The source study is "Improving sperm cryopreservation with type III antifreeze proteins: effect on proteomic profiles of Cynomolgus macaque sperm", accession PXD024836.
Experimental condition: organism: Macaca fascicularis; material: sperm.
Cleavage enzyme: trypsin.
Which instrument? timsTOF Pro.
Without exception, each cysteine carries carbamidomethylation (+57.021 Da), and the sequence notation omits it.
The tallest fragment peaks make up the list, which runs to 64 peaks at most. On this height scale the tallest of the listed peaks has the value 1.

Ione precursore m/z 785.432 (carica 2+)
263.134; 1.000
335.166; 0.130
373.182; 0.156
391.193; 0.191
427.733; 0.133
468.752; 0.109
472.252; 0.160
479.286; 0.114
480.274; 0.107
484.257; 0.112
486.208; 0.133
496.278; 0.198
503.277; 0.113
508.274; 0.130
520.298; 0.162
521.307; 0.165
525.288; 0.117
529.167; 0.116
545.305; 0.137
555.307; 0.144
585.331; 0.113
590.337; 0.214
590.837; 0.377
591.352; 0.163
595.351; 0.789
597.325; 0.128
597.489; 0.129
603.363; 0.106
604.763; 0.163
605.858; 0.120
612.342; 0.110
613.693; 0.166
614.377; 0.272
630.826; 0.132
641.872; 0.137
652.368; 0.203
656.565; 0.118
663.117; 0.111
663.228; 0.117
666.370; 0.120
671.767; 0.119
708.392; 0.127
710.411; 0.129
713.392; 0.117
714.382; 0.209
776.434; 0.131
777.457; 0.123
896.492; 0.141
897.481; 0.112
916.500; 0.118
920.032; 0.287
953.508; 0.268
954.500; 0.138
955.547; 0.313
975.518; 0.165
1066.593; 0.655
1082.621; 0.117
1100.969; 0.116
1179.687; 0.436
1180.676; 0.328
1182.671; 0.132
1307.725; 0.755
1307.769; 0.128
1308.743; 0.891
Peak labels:
  263.134 y2
  391.193 y3
  975.518 y9
  496.278 b5
  595.351 b6
  652.368 b7
  896.492 b9
  953.508 b10
  1066.593 b11
  1179.687 b12
  590.337 b12^2
  1307.725 b13
  373.182 y3-H2O
  468.752 b10-NH3^2
  525.288 b11-NH3^2
  776.434 prec-H2O^2
ID: KGPNVVGPFGLLQPF, 99%
PTMs: none
Elemental formula: C76H116N18O18
Calculated monoisotopic mass: 1568.8715 Da
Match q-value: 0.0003
Measured neutral mass: 1568.849 Da
Peptide ends: one end was not made by the enzyme